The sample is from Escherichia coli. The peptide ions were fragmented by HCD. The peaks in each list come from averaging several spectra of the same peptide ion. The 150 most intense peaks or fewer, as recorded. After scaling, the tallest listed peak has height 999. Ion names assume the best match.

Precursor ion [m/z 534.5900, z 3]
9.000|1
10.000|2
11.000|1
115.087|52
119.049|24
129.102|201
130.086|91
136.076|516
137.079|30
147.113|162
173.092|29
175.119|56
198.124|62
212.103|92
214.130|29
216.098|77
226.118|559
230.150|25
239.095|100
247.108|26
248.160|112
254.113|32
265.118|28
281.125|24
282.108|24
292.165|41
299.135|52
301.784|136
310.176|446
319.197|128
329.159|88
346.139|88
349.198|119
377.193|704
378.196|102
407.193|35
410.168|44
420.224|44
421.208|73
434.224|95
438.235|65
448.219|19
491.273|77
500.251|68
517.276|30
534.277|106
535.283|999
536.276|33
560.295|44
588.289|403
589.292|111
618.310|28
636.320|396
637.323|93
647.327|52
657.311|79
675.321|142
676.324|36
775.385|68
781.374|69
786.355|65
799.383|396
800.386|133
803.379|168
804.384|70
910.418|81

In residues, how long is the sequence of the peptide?
Peptide length = 14 residues.

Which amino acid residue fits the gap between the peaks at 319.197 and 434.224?
The observed gap, 115.027, agrees with the residue mass of aspartate (D), 115.027.

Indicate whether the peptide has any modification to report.
None to report.

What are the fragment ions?
ion	m/z
b3	377.193
imm(Y)	136.076
b5	588.289
y6	636.320
y7	799.383
y1-H2O	129.102
b7	803.379
y1	147.113
b6	675.321
y7 M+1	800.386
y3	319.197
a3	349.198
y2	248.160
b5 M+1	589.292
b3 M+1	378.196
y4	434.224
y6 M+1	637.323
internal PN	212.103
y1-NH3	130.086
b6-H2O++	329.159
y8-NH3	910.418
b6-H2O	657.311
internal SQ	216.098
b7 M+1	804.384
y7-H2O	781.374
a7	775.385
b7-NH3	786.355
a6	647.327
internal PNS	299.135
a5	560.295
b6 M+1	676.324
imm(Y) M+1	137.079
b2	214.130
internal AT	173.092
internal YT	265.118
y6-H2O	618.310
internal YT-H2O	247.108
y2-H2O	230.150
internal PNS-H2O	281.125

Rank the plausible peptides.
RGYPNSQYTTDATK
Confidence: very strong, 99%
Other possibilities: nothing close

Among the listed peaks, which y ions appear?
y1, y2, y3, y4, y6 and y7.

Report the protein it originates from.
Outer membrane protein assembly factor BamD (bamD, P0AC02), residues 152 to 165.